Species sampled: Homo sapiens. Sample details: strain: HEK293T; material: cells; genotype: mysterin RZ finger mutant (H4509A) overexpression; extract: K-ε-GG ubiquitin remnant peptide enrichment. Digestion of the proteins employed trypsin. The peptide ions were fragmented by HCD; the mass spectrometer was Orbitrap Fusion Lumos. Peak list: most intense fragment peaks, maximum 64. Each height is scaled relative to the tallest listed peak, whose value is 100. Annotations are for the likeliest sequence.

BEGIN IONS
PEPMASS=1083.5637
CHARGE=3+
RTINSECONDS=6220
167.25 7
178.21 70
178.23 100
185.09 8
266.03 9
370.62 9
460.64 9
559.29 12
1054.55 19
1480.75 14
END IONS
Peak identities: 559.29 (y4), 1054.55 (y9), 1480.75 (y14)
Likeliest peptide: GLNVDQLNM[Oxidation]LGEK[GG]LLGPNASPDGLIPWTR
Conf.: toss-up